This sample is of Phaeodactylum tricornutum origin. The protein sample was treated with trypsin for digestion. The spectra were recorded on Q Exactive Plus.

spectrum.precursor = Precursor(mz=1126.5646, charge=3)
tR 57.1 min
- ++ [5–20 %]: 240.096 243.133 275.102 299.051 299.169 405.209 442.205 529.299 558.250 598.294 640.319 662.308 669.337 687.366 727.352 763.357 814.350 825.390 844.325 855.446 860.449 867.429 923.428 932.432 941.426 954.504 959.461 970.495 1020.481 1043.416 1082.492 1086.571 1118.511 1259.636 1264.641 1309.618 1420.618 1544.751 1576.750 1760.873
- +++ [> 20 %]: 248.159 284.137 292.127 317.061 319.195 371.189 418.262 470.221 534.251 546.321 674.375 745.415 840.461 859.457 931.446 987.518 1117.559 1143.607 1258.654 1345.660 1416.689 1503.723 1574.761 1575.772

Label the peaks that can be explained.
248.16 is y2, 319.20 is y3, 418.26 is y4, 546.32 is y5, 674.38 is y6, 745.42 is y7, 859.46 is y8, 987.52 is y9, 1086.57 is y10, 1143.61 is y11, 1345.66 is y13, 1416.69 is y14, 1503.72 is y15, 1574.76 is y16, 1760.87 is y18, 1264.64 is y24(2+), 292.13 is b2, 405.21 is b3, 534.25 is b4, 662.31 is b5, 763.36 is b6, 1020.48 is b9, 529.30 is y5-17, 970.50 is y9-17, 275.10 is b2-17, 931.45 is b8-18, 932.43 is b8-17, 243.13 is int. LE, 284.14 is int. PW, 299.17 is int. QVA, 371.19 is int. QLE, 727.35 is int. PWWSVA, 1575.77 is y16 isotope

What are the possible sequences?
YQLEQTSVAKPWWSVASASDGVQNAQQVATK
Assignment confidence: 99%